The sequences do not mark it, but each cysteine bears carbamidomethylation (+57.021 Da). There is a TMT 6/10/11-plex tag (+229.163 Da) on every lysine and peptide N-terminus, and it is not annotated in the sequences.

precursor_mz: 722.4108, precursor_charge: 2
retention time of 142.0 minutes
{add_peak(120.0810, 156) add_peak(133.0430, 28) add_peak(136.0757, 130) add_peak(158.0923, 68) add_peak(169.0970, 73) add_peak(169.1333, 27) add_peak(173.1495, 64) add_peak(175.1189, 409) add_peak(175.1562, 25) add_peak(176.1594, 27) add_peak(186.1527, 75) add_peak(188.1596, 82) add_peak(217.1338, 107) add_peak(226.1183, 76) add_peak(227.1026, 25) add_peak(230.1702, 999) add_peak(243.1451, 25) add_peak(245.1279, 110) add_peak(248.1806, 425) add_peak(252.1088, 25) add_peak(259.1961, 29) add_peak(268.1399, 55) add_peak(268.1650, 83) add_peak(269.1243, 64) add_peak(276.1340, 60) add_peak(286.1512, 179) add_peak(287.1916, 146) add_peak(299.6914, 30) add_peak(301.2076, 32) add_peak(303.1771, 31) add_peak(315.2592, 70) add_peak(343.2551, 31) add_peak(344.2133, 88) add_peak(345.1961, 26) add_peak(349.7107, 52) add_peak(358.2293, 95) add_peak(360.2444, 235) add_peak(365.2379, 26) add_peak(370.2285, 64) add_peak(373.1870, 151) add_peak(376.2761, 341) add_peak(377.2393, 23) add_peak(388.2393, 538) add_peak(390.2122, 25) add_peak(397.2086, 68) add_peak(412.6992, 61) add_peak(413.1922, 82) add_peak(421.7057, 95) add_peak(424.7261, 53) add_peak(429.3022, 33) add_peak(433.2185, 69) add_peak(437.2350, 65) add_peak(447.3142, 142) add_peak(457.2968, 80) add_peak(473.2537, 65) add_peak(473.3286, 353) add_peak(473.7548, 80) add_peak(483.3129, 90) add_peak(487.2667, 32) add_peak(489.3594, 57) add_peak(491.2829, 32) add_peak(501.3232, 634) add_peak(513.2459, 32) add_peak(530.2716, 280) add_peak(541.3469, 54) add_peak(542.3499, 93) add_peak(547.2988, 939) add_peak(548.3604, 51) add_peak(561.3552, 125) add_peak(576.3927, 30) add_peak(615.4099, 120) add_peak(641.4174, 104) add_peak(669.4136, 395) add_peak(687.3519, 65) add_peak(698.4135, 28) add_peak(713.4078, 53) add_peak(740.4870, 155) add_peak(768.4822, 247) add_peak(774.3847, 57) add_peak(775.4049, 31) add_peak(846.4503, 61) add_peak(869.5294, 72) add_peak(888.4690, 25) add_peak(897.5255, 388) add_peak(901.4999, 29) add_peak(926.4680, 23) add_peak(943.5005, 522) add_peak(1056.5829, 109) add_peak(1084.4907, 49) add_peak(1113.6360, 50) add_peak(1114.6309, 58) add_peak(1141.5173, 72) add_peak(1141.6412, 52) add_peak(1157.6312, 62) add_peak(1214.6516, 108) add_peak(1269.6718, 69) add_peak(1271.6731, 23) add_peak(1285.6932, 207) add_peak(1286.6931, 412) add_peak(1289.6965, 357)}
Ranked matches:
#1 GTLPAVEPFQR | 99%
Modifications: only the fixed ones; Elemental formula: C63[13C]4H107N16[15N]O18; Error: -1.0 ppm; Matched intensity: 62%; Cleavages seen: 9 of 10; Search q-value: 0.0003; From protein: DNA-directed RNA polymerases I and III subunit RPAC2 (POLR1D, P0DPB6); Position in protein: 88-98; Taxon: Homo sapiens; Neutral mass: 1442.807 Da; Order taken from the database: P8-F9
Matched peaks: 175.12 -> y1, 303.18 -> y2, 547.30 -> y4, 775.40 -> y6, 846.45 -> y7, 943.50 -> y8, 1056.58 -> y9, 1157.63 -> y10, 287.19 -> b1, 388.24 -> b2, 501.32 -> b3, 669.41 -> b5, 768.48 -> b6, 897.53 -> b7, 1141.64 -> b9, 158.09 -> y1-NH3, 286.15 -> y2-NH3, 433.22 -> y3-NH3, 530.27 -> y4-NH3, 926.47 -> y8-NH3, 370.23 -> b2-H2O, 483.31 -> b3-H2O, 259.20 -> a1, 360.24 -> a2, 473.33 -> a3, 641.42 -> a5, 740.49 -> a6, 869.53 -> a7, 713.41 -> p-H2O^2, 169.10 -> PA internal, 217.13 -> PF-CO internal, 227.10 -> EP internal, 245.13 -> PF internal, 268.17 -> PAV internal, 276.13 -> FQ internal, 373.19 -> PFQ internal, 397.21 -> PAVE internal, 120.08 -> Imm-F, 230.17 -> whole tag

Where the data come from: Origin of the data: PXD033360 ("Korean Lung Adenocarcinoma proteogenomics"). Sample organism: Homo sapiens. Recorded for this sample: material: lung tissue; clinical group: never-smoker lung adenocarcinoma without EGFR or ALK alteration; extract: tryptic peptides, high-pH reversed-phase fraction, global proteome; fraction: 21. The digesting enzyme was trypsin. The instrument in this experiment was Q Exactive; ions were fragmented by HCD.